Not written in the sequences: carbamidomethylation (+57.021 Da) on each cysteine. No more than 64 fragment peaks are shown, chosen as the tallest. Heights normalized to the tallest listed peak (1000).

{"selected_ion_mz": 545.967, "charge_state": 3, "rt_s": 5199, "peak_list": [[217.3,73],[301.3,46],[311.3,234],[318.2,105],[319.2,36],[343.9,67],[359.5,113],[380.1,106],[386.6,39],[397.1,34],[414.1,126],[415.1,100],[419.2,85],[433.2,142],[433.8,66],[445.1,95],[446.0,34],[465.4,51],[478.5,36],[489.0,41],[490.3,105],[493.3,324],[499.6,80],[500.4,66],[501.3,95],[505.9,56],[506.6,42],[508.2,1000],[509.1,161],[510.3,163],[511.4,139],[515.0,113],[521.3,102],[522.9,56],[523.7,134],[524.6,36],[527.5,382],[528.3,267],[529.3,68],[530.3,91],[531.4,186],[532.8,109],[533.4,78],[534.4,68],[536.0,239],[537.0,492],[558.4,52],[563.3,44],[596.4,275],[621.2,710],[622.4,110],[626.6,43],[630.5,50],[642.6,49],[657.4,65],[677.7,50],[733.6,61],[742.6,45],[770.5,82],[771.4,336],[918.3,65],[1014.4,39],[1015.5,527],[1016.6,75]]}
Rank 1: HELLQPFNVLYEK[+6.0201], probability 99%
Modifications: a heavy SILAC label on K13; Elemental formula: C71[13C]6H116N18O21; Intensity explained: 47%; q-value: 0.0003; Organism: Mus musculus; Precursor neutral mass: 1634.879 Da; Stretches of unproven order: H1-L3, E12-K13
Interpreted peaks:
311.3 → b5^2+
359.5 → b6^2+
380.1 → b3
433.2 → b7^2+
445.1 → y3
446.0 → y3 iso1
490.3 → b8^2+
493.3 → b4
508.2 → y8^2+
558.4 → y4
596.4 → b10^2+
621.2 → b5
657.4 → y5
677.7 → b11^2+
771.4 → y6
1015.5 → y8
1016.6 → y8 iso1

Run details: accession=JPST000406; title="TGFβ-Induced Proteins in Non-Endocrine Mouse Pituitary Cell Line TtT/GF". The sample was prepared from Mus musculus. Protease used: trypsin. Which instrument? LTQ Orbitrap. MS2 resolution: low (0.5 m/z tolerance).